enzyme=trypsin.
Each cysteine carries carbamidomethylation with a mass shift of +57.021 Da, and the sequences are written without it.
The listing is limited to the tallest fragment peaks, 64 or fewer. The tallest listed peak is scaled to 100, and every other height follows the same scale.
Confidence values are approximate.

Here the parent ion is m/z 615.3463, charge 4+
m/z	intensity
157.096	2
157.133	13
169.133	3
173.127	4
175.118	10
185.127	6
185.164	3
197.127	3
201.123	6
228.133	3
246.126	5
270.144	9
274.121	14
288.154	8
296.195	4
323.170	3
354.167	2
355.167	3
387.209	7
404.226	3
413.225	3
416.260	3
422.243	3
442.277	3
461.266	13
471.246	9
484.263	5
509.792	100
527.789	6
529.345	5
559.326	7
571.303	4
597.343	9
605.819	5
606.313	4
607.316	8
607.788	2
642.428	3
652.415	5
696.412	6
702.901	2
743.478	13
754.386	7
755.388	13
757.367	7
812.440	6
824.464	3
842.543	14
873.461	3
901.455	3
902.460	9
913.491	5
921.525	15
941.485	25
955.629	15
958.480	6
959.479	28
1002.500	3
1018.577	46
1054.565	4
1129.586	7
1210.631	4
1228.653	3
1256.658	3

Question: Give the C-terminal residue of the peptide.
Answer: Arginine, symbol R.

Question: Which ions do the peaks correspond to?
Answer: y1 +R at 175.118, y3 +TH at 413.225, y4 +A at 484.263, y5 +L at 597.343, y6 +V at 696.412, y7 +Q at 824.464, y8 +P at 921.525, y8^2+ at 461.266, y9 +P at 1018.577, y9^2+ at 509.792, y10^2+ +V at 559.326, y13^2+ +SSL at 702.901, b2 +AL at 185.127, b4 +TR at 442.277, b6 +PL at 652.415, b7 +C at 812.440, b8 +E at 941.485, b8^2+ at 471.246, b9 +L at 1054.565, b9^2+ at 527.789, b10^2+ +S at 571.303, y7-NH3^2+ at 404.226, b11-H2O at 1210.631, b11-H2O^2+ at 605.819, b11-NH3^2+ at 606.313, b16-NH3^2+ at 873.461, a2 at 157.133, a8 at 913.491, VP-CO internal at 169.133, LS-CO internal at 173.127, VP internal at 197.127, LS internal at 201.123, QV internal at 228.133, LC-CO internal at 246.126, LSS-H2O internal at 270.144, LC internal at 274.121, LSS internal at 288.154, PPQ internal at 323.170

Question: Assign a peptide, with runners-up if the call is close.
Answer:
1. ALTRPLCELSSLVPPQVLATHR (confident, 99%)

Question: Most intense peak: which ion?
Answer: Peak m/z 509.792 -> y9^2+: the last 9 residues (PPQVLATHR), charge 2+.

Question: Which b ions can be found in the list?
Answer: b2, b4, b6, b7, b8, b9 and b10.

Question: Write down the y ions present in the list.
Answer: y1, y3, y4, y5, y6, y7, y8, y9, y10 and y13.